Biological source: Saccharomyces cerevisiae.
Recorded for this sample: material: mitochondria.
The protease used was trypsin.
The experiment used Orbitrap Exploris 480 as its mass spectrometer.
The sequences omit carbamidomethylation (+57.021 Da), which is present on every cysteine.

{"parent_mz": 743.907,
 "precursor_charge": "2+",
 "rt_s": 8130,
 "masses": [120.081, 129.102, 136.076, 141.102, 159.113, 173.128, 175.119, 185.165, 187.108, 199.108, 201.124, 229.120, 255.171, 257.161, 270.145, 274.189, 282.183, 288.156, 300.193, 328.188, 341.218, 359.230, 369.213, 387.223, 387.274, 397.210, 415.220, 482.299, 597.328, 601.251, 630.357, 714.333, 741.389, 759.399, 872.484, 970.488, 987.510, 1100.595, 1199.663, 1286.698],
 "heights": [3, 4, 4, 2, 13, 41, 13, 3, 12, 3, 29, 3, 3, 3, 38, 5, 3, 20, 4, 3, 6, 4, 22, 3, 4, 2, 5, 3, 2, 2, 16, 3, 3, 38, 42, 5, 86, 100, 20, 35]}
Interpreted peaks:
- y9, 1100.595
- y8, 987.510
- y7, 872.484
- a2, 173.128
- y6, 759.399
- b3-H2O, 270.145
- y11, 1286.698
- b2, 201.124
- b4-H2O, 369.213
- b3, 288.156
- y10, 1199.663
- y5, 630.357
- int. SV-CO, 159.113
- y1, 175.119
- int. SV, 187.108
- int. SVLD, 415.220
- y8-NH3, 970.488
- y2, 274.189
- y3, 387.274
- a4, 359.230
- int. LSV, 300.193
- b4, 387.223
- int. LSV-H2O, 282.183
- y2-NH3, 257.161
- int. LD, 229.120
- b5-H2O, 482.299
- int. VLD, 328.188
- y6-H2O, 741.389
- b6-H2O, 597.328
Rank 1: SLSVLDIENEIVR
Chance of being right: 99%
Modifications: none
Calculated monoisotopic mass: 1485.8039 Da
Explained intensity: 94%
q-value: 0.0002
Protein's organism: Saccharomyces cerevisiae
Termini: one end was not made by the enzyme
Order not fixed by the main ion series: S1-L2, N9-E10